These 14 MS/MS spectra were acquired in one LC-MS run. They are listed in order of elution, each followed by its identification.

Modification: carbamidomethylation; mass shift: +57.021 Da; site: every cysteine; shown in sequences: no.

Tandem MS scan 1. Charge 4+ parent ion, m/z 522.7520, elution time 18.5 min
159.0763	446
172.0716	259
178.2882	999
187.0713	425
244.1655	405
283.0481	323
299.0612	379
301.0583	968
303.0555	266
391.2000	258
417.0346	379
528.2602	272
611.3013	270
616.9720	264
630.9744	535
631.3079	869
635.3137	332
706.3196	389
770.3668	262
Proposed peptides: {"GEAYKKPDHYEEIHM[Oxidation]PK": "90%"}
Modified residues: oxidation on M15
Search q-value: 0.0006
Precursor neutral mass: 2086.979 Da
Peak labels:
| m/z | ion |
|---|---|
| 244.1655 | y2 |
| 391.2000 | y3 |
| 528.2602 | y4 |
| 706.3196 | y11++ |
| 770.3668 | y12++ |
| 187.0713 | b2 |
| 159.0763 | a2 |

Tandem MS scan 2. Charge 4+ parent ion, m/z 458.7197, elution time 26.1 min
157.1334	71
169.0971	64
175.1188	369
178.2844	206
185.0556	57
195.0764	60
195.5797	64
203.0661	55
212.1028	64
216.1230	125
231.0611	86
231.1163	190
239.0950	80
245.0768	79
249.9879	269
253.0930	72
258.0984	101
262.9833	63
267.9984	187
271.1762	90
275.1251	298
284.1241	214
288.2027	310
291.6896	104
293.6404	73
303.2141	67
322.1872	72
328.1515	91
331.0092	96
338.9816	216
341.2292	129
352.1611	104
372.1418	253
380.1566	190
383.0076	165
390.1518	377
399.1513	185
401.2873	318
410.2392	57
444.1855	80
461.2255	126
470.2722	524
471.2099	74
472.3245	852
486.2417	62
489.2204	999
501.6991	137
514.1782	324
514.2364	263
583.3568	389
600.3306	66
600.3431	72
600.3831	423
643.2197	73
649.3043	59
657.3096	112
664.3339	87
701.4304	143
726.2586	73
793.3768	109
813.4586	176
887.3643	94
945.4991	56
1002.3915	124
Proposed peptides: {"HHDVPADDDETQALLR": "99%"}
Modified residues: none
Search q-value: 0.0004
Precursor neutral mass: 1830.850 Da
Peak labels:
| m/z | ion |
|---|---|
| 175.1188 | y1 |
| 288.2027 | y2 |
| 401.2873 | y3 |
| 472.3245 | y4 |
| 600.3831 | y5 |
| 701.4304 | y6 |
| 945.4991 | y8 |
| 275.1251 | b2 |
| 390.1518 | b3 |
| 195.5797 | b3++ |
| 489.2204 | b4 |
| 293.6404 | b5++ |
| 657.3096 | b6 |
| 887.3643 | b8 |
| 444.1855 | b8++ |
| 1002.3915 | b9 |
| 501.6991 | b9++ |
| 271.1762 | y2-NH3 |
| 583.3568 | y5-NH3 |
| 372.1418 | b3-H2O |
| 471.2099 | b4-H2O |
| 461.2255 | a4 |
| 169.0971 | internal-PA |
| 203.0661 | internal-DD-CO |
| 231.0611 | internal-DD |
| 245.0768 | internal-DE |
| 253.0930 | internal-HD |
| 284.1241 | internal-PAD |
| 352.1611 | internal-HDV |
| 399.1513 | internal-PADD |
| 514.1782 | internal-PADDD |
| 643.2197 | internal-PADDDE |

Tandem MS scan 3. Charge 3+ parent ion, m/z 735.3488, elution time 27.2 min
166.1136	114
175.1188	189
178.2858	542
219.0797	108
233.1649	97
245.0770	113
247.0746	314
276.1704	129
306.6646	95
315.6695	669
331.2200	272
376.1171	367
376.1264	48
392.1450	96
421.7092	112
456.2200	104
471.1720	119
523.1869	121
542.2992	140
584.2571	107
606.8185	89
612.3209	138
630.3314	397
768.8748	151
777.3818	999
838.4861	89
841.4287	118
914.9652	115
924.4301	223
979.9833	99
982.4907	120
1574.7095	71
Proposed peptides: {"MDEFKPEDELKPDPSDRR": "99%"}
Modified residues: none
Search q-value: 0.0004
Precursor neutral mass: 2203.025 Da
Peak labels:
| m/z | ion |
|---|---|
| 175.1188 | y1 |
| 331.2200 | y2 |
| 166.1136 | y2++ |
| 630.3314 | y5 |
| 315.6695 | y5++ |
| 421.7092 | y7++ |
| 542.2992 | y9++ |
| 606.8185 | y10++ |
| 777.3818 | y13++ |
| 841.4287 | y14++ |
| 914.9652 | y15++ |
| 247.0746 | b2 |
| 376.1171 | b3 |
| 523.1869 | b4 |
| 1574.7095 | b13 |
| 612.3209 | y5-H2O |
| 306.6646 | y5-H2O++ |
| 768.8748 | y13-NH3++ |
| 219.0797 | a2 |
| 245.0770 | internal-DE |
| 276.1704 | internal-FK |
| 392.1450 | internal-DEF |
| 456.2200 | internal-PSDR |
| 471.1720 | internal-PEDE |
| 584.2571 | internal-PEDEL |

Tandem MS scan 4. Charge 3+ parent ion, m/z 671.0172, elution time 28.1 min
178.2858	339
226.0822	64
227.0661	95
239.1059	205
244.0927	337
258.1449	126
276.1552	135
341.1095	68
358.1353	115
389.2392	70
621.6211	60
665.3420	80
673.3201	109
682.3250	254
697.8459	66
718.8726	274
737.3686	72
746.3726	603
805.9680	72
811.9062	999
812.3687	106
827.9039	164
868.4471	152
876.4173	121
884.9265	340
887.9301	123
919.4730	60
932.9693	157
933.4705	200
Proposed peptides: {"HIRDRFNVPVSDADIEK": "90%"}
Modified residues: none
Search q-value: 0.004
Precursor neutral mass: 2010.030 Da
Peak labels:
| m/z | ion |
|---|---|
| 276.1552 | y2 |
| 389.2392 | y3 |
| 718.8726 | b12++ |
| 811.9062 | b14++ |
| 868.4471 | b15++ |
| 932.9693 | b16++ |
| 258.1449 | y2-H2O |
| 665.3420 | precursor-NH3+++ |
| 933.4705 | b16++ isotope |

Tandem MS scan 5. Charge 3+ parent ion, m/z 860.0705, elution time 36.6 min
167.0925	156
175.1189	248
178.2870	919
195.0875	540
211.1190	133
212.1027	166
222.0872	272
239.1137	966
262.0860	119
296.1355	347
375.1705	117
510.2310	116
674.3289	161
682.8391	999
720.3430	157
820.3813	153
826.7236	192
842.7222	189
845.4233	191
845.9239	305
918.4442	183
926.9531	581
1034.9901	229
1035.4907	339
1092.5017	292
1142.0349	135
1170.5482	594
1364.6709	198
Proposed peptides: {"THGVDTDYPLDHEFITGGEYRR": "90%"}
Modified residues: none
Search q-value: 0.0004
Precursor neutral mass: 2577.190 Da
Peak labels:
| m/z | ion |
|---|---|
| 175.1189 | y1 |
| 1364.6709 | y11 |
| 682.8391 | y11++ |
| 845.4233 | y14++ |
| 926.9531 | y15++ |
| 1034.9901 | y17++ |
| 1092.5017 | y18++ |
| 1142.0349 | y19++ |
| 1170.5482 | y20++ |
| 239.1137 | b2 |
| 296.1355 | b3 |
| 510.2310 | b5 |
| 720.3430 | y6-NH3 |
| 674.3289 | y11-NH3++ |
| 918.4442 | y15-NH3++ |
| 211.1190 | a2 |
| 167.0925 | internal-HG-CO |
| 195.0875 | internal-HG |
| 845.9239 | y14++ isotope |
| 1035.4907 | y17++ isotope |

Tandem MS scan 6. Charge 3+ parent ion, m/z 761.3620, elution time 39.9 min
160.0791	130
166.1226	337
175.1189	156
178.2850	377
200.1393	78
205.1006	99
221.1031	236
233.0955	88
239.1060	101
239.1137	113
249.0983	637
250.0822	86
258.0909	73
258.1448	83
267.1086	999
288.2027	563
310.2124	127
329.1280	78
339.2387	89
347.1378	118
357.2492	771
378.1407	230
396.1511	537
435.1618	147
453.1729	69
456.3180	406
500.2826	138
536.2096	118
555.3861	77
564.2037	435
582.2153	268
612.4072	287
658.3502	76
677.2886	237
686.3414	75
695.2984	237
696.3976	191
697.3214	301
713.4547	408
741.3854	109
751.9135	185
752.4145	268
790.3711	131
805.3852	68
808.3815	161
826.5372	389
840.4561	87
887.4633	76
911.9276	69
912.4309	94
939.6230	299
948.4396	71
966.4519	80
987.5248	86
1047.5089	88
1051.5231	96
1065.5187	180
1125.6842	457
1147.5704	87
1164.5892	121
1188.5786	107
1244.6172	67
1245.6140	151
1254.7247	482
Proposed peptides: {"MTNLNYQQTHFVM[Oxidation]SAPDIR": "90%"}
Modified residues: oxidation on M13
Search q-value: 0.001
Precursor neutral mass: 2281.064 Da
Peak labels:
| m/z | ion |
|---|---|
| 175.1189 | y1 |
| 288.2027 | y2 |
| 500.2826 | y4 |
| 658.3502 | y6 |
| 805.3852 | y7 |
| 1051.5231 | y9 |
| 1188.5786 | y10 |
| 911.9276 | y15++ |
| 233.0955 | b2 |
| 347.1378 | b3 |
| 741.3854 | y7-CH4SO |
| 840.4561 | y8-CH4SO |
| 987.5248 | y9-CH4SO |
| 329.1280 | b3-H2O |
| 205.1006 | a2 |
| 912.4309 | y15++ isotope |

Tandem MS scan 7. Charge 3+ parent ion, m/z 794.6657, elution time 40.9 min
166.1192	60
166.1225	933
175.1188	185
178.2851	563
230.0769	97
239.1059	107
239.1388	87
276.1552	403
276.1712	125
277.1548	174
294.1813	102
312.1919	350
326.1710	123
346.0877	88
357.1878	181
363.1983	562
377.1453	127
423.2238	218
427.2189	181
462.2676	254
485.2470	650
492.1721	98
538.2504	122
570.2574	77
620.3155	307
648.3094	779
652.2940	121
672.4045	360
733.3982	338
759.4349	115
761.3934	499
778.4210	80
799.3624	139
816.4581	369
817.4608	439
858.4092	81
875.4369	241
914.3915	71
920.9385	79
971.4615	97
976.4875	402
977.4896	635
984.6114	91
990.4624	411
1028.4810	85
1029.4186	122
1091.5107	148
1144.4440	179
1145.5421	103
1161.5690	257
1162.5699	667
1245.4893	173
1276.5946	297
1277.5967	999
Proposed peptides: {"RAEQYLNDM[Oxidation]TDDDFNDFKE": "99%"}
Modified residues: oxidation on M9
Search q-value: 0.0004
Precursor neutral mass: 2380.975 Da
Peak labels:
| m/z | ion |
|---|---|
| 276.1552 | y2 |
| 423.2238 | y3 |
| 538.2504 | y4 |
| 652.2940 | y5 |
| 799.3624 | y6 |
| 914.3915 | y7 |
| 1029.4186 | y8 |
| 1144.4440 | y9 |
| 1245.4893 | y10 |
| 357.1878 | b3 |
| 485.2470 | b4 |
| 648.3094 | b5 |
| 761.3934 | b6 |
| 875.4369 | b7 |
| 990.4624 | b8 |
| 858.4092 | b7-NH3 |
| 620.3155 | a5 |
| 733.3982 | a6 |
| 346.0877 | internal-DDD |
| 377.1453 | internal-DFN |
| 492.1721 | internal-DDFN |

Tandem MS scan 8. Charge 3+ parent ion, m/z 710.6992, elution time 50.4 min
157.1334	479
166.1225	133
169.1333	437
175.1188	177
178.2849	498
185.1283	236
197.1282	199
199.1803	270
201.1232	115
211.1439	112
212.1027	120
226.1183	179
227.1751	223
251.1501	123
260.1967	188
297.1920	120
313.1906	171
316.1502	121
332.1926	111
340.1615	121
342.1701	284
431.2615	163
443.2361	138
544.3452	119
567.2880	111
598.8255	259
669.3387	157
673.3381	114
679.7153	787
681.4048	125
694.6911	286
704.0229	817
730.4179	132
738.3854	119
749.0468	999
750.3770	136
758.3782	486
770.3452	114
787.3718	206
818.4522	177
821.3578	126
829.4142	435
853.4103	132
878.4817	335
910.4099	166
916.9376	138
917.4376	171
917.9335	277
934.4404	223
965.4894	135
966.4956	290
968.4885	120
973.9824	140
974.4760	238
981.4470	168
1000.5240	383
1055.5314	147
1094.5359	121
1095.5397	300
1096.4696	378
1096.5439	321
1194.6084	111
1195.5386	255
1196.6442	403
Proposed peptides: {"LPNGANYGFPVSTMHIVANK": "90%"}
Modified residues: none
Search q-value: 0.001
Precursor neutral mass: 2129.076 Da
Peak labels:
| m/z | ion |
|---|---|
| 332.1926 | y3 |
| 431.2615 | y4 |
| 544.3452 | y5 |
| 681.4048 | y6 |
| 1000.5240 | y9 |
| 1196.6442 | y11 |
| 598.8255 | y11++ |
| 211.1439 | b2 |
| 567.2880 | b6 |
| 787.3718 | b8 |
| 934.4404 | b9 |
| 770.3452 | b8-NH3 |
| 297.1920 | a3 |

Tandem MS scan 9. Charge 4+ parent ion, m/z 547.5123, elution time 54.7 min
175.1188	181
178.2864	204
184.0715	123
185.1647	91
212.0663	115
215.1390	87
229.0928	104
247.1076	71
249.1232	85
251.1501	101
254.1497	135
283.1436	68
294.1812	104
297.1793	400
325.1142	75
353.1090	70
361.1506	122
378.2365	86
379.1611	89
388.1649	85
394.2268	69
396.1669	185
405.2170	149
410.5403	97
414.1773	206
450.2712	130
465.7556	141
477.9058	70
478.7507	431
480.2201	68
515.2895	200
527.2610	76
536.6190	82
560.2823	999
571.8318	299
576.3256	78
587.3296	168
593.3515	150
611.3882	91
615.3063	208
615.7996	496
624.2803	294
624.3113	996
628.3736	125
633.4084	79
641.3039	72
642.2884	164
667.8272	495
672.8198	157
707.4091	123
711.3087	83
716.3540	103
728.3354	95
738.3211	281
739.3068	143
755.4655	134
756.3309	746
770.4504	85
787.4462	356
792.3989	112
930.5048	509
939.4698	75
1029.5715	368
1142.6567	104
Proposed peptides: {"EFHLDNPSQYFTDYVRR": "99%"}
Modified residues: none
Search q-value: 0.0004
Precursor neutral mass: 2186.020 Da
Peak labels:
| m/z | ion |
|---|---|
| 175.1188 | y1 |
| 593.3515 | y4 |
| 297.1793 | y4++ |
| 405.2170 | y6++ |
| 478.7507 | y7++ |
| 560.2823 | y8++ |
| 624.3113 | y9++ |
| 667.8272 | y10++ |
| 716.3540 | y11++ |
| 477.9058 | y11+++ |
| 414.1773 | b3 |
| 527.2610 | b4 |
| 642.2884 | b5 |
| 756.3309 | b6 |
| 576.3256 | y4-NH3 |
| 792.3989 | y6-NH3 |
| 939.4698 | y7-NH3 |
| 615.3063 | y9-H2O++ |
| 615.7996 | y9-NH3++ |
| 396.1669 | b3-H2O |
| 624.2803 | b5-H2O |
| 738.3211 | b6-H2O |
| 739.3068 | b6-NH3 |
| 249.1232 | a2 |
| 728.3354 | a6 |
| 251.1501 | internal-HL |
| 361.1506 | internal-SQY-H2O |
| 379.1611 | internal-SQY |
| 480.2201 | internal-HLDN |

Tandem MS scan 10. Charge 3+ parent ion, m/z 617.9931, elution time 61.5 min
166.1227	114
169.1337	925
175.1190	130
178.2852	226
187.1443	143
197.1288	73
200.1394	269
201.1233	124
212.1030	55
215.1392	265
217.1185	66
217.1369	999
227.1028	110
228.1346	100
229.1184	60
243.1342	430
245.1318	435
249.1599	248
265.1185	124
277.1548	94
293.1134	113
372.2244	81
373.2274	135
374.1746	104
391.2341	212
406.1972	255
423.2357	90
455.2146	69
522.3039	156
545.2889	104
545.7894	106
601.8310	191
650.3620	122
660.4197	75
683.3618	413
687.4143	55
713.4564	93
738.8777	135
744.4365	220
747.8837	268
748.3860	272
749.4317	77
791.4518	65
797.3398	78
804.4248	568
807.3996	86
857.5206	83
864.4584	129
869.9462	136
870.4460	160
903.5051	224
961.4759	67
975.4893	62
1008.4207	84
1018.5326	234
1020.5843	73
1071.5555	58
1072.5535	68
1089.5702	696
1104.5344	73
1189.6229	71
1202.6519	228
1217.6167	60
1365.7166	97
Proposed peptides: {"LMLEYIADNERLPFK": "99%"}
Modified residues: none
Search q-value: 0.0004
Precursor neutral mass: 1850.957 Da
Peak labels:
| m/z | ion |
|---|---|
| 391.2341 | y3 |
| 660.4197 | y5 |
| 903.5051 | y7 |
| 1018.5326 | y8 |
| 1089.5702 | y9 |
| 545.2889 | y9++ |
| 1202.6519 | y10 |
| 601.8310 | y10++ |
| 1365.7166 | y11 |
| 683.3618 | y11++ |
| 747.8837 | y12++ |
| 804.4248 | y13++ |
| 869.9462 | y14++ |
| 245.1318 | b2 |
| 277.1548 | y2-NH3 |
| 1071.5555 | y9-H2O |
| 738.8777 | y12-H2O++ |
| 217.1369 | a2 |
| 215.1392 | internal-LE-CO |
| 243.1342 | internal-LE |
| 265.1185 | internal-EY-CO |
| 293.1134 | internal-EY |
| 374.1746 | internal-MLE |
| 406.1972 | internal-LEY |
| 545.7894 | y9++ isotope |
| 748.3860 | y12++ isotope |
| 870.4460 | y14++ isotope |
| 1072.5535 | y9-H2O isotope |

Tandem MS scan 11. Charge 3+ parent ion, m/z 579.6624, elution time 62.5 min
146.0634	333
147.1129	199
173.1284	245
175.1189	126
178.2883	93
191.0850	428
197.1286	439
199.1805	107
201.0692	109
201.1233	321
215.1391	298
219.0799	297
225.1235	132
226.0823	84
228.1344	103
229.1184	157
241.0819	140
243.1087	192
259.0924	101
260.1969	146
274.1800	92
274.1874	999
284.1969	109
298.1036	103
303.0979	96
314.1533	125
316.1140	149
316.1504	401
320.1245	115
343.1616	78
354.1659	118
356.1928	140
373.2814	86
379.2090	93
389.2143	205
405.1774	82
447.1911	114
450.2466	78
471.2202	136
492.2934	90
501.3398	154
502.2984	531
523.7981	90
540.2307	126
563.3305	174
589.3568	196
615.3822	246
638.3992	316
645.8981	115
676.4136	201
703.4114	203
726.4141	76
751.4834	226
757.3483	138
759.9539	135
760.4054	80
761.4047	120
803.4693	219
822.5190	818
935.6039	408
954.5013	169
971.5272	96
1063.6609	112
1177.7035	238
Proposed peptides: {"MSLDINQIALHQLIK": "99%"}
Modified residues: none
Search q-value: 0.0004
Precursor neutral mass: 1735.965 Da
Peak labels:
| m/z | ion |
|---|---|
| 147.1129 | y1 |
| 260.1969 | y2 |
| 373.2814 | y3 |
| 501.3398 | y4 |
| 638.3992 | y5 |
| 751.4834 | y6 |
| 822.5190 | y7 |
| 935.6039 | y8 |
| 1063.6609 | y9 |
| 1177.7035 | y10 |
| 589.3568 | y10++ |
| 645.8981 | y11++ |
| 703.4114 | y12++ |
| 759.9539 | y13++ |
| 803.4693 | y14++ |
| 219.0799 | b2 |
| 447.1911 | b4 |
| 201.0692 | b2-H2O |
| 314.1533 | b3-H2O |
| 191.0850 | a2 |
| 316.1504 | internal-SLD |
| 343.1616 | internal-DIN |
| 356.1928 | internal-INQ |
| 379.2090 | internal-LHQ |
| 450.2466 | internal-ALHQ |
| 471.2202 | internal-DINQ |
| 492.2934 | internal-LHQL |

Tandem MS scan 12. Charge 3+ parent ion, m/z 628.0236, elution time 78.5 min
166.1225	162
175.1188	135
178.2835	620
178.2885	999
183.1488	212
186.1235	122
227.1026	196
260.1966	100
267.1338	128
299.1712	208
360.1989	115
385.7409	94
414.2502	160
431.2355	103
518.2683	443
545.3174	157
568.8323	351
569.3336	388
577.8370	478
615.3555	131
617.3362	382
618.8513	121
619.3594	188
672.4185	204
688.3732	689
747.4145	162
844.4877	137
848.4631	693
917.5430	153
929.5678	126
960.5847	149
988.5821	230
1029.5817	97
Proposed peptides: {"NALQGLLNPITQAIYPR": "90%"}
Modified residues: none
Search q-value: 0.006
Precursor neutral mass: 1881.049 Da
Peak labels:
| m/z | ion |
|---|---|
| 175.1188 | y1 |
| 619.3594 | y5 |
| 747.4145 | y6 |
| 848.4631 | y7 |
| 299.1712 | b3 |

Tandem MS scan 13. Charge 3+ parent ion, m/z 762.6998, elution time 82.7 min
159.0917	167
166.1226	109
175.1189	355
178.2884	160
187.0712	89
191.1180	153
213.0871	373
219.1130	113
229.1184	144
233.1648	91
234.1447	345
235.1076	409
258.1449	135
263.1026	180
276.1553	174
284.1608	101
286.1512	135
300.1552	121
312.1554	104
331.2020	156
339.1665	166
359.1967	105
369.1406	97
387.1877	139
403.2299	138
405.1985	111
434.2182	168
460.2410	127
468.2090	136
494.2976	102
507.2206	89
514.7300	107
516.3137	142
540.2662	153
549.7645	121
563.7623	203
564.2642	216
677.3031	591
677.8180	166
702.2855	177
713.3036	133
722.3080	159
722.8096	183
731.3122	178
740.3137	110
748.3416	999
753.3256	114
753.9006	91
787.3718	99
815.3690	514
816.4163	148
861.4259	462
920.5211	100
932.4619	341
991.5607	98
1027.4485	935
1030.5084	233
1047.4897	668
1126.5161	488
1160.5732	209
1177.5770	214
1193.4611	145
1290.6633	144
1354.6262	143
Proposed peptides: {"WDRDELPDVIDALANEMQR": "99%"}
Modified residues: none
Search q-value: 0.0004
Precursor neutral mass: 2285.078 Da
Peak labels:
| m/z | ion |
|---|---|
| 175.1189 | y1 |
| 434.2182 | y3 |
| 677.3031 | y5 |
| 748.3416 | y6 |
| 861.4259 | y7 |
| 932.4619 | y8 |
| 1047.4897 | y9 |
| 1160.5732 | y10 |
| 702.2855 | b5 |
| 815.3690 | b6 |
| 1027.4485 | b8 |
| 1126.5161 | b9 |
| 563.7623 | b9++ |
| 1354.6262 | b11 |
| 677.8180 | b11++ |
| 286.1512 | y2-NH3 |
| 731.3122 | y6-NH3 |
| 787.3718 | a6 |
| 187.0712 | internal-DA |
| 213.0871 | internal-PD |
| 229.1184 | internal-ID |
| 300.1552 | internal-IDA |
| 312.1554 | internal-PDV |
| 540.2662 | internal-PDVID |
| 159.0917 | immonium W |
| 564.2642 | b9++ isotope |

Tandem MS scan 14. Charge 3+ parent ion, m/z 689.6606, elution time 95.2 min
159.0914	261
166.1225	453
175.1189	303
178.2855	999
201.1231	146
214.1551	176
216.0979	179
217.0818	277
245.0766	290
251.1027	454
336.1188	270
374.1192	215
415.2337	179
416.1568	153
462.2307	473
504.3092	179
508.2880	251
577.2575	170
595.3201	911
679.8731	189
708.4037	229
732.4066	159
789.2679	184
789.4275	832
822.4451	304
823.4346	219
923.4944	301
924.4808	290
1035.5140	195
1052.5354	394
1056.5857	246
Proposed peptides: {"DEEWNDIIETNLSSVFR": "99%"}
Modified residues: none
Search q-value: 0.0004
Precursor neutral mass: 2065.960 Da
Peak labels:
| m/z | ion |
|---|---|
| 175.1189 | y1 |
| 508.2880 | y4 |
| 595.3201 | y5 |
| 708.4037 | y6 |
| 822.4451 | y7 |
| 923.4944 | y8 |
| 1052.5354 | y9 |
| 245.0766 | b2 |
| 374.1192 | b3 |
| 789.2679 | b6 |
| 1035.5140 | y9-NH3 |
| 217.0818 | a2 |
| 201.1231 | internal-LS |
| 216.0979 | internal-TN |
| 416.1568 | internal-WND |
| 159.0914 | immonium W |

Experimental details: In terms of species, the sample is from Escherichia coli. The study develops and validates false-discovery-rate estimation for protein-protein interactions identified by crosslinking mass spectrometry in E. coli. In this dataset, complexes affinity-purified from E. coli K12 strains with endogenously SPA-tagged RpoB, NusG or YacL were crosslinked with the photoactivatable crosslinker sulfo-SDA. Crosslinked peptides were separated by size exclusion and acquired per fraction in duplicate injections to map the binding site of YacL on RNA polymerase. Recorded for this sample: run type: fraction series; strain: K12; material: affinity pull-down eluate from cell lysate; genotype: SPA-tagged yacL; treatment: anti-FLAG pull-down, bait YacL; extract: sulfo-SDA crosslinked tryptic peptides, peptide size exclusion fraction; fraction: SEC fraction 09. Digestion protease: trypsin. MS/MS acquired on Orbitrap Fusion Lumos.